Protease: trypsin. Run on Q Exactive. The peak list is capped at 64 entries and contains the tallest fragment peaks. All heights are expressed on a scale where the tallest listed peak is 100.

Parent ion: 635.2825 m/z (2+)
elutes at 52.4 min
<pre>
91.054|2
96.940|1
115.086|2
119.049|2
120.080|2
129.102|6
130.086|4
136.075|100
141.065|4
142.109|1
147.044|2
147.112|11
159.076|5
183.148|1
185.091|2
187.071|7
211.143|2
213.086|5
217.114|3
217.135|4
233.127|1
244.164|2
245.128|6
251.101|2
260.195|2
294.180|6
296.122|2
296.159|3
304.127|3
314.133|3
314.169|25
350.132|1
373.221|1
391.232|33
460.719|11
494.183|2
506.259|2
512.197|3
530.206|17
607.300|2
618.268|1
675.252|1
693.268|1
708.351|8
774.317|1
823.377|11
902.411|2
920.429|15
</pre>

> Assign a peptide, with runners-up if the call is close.
ADYPN[+0.9840]TTDPFK [secure]

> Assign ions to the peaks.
{"120.08": "imm(F)", "129.10": "y1-H2O", "130.09": "y1-NH3", "136.08": "imm(Y)", "147.11": "y1", "159.08": "a2", "185.09": "int PN[+0.9840]-CO", "187.07": "b2", "213.09": "int PN[+0.9840]", "245.13": "int PF", "294.18": "y2", "296.12": "int PN[+0.9840]T-H2O", "314.13": "int PN[+0.9840]T", "350.13": "b3", "373.22": "y3-H2O", "391.23": "y3", "460.72": "y8^2", "506.26": "y4", "530.21": "int PN[+0.9840]TTD", "607.30": "y5", "708.35": "y6", "823.38": "y7", "920.43": "y8"}

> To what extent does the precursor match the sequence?
m/z (calc) = 635.2853; error = -4.4 ppm.

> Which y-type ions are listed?
y1, y2, y3, y4, y5, y6, y7 and y8.

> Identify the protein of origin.
Cyanate hydratase (cynS, A0A0K2GAS4), residues 74 to 84.

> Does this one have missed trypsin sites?
None were missed.